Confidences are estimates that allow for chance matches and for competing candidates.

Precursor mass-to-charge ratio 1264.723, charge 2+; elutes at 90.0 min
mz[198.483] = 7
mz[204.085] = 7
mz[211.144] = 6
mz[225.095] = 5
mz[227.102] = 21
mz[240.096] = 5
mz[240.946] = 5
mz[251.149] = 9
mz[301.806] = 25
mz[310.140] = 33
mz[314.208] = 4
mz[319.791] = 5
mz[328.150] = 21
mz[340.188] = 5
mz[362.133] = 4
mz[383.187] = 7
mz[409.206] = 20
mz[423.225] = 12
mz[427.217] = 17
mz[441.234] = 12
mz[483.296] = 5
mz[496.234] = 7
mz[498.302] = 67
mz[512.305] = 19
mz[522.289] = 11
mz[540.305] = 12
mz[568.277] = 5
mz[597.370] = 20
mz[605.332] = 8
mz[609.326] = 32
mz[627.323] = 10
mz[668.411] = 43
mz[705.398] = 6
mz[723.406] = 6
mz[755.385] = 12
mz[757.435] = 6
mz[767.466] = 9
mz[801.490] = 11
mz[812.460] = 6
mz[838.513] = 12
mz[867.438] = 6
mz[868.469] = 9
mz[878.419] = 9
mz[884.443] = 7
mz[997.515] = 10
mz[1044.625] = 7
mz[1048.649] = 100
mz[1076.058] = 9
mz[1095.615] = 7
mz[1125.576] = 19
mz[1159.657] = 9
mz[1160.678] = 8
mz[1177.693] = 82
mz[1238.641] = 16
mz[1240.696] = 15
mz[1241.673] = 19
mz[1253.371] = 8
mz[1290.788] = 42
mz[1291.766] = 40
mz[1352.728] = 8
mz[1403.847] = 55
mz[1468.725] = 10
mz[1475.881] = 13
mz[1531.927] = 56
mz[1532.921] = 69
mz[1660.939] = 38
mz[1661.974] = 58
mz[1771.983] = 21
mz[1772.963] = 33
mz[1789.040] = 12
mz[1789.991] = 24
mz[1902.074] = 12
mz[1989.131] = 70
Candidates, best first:
1. LPETVSLQEGALIEPLAVAVHITK: near certain
Theoretical neutral mass: 2527.4261 Da | Organism: Sordaria macrospora | Neutral mass: 2527.431 Da | Order not shown by the fragments: L1-P2, G10-A11, P15-L16, H21-K24
Fragment matches: 498.30 is y(4) | 597.37 is y(5) | 668.41 is y(6) | 767.47 is y(7) | 838.51 is y(8) | 1048.65 is y(10) | 1177.69 is y(11) | 1290.79 is y(12) | 1403.85 is y(13) | 1531.93 is y(15) | 1660.94 is y(16) | 1789.04 is y(17) | 1902.07 is y(18) | 1989.13 is y(19) | 1044.63 is y(20) 2+ | 1159.66 is y(22) 2+ | 211.14 is b(2) | 340.19 is b(3) | 441.23 is b(4) | 540.31 is b(5) | 627.32 is b(6) | 868.47 is b(8) | 997.52 is b(9) | 1125.58 is b(11) | 1238.64 is b(12) | 1160.68 is y(11)-NH3 | 1771.98 is y(17)-NH3 | 423.23 is b(4)-H2O | 522.29 is b(5)-H2O | 609.33 is b(6)-H2O | 512.31 is a(5) | 227.10 is int. PE | 251.15 is int. HI | 310.14 is int. PET-H2O | 328.15 is int. PET | 427.22 is int. PETV | 1532.92 is y(15) iso1

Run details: Sample species: Sordaria macrospora. Experimental condition: strain: R19027 (wild type); genotype: wild type; genome: PRJNA391581; material: mycelium; time: 7 days; medium: BMM liquid medium; method: trypsin digestion, pH 8. Protein digestion was performed with trypsin.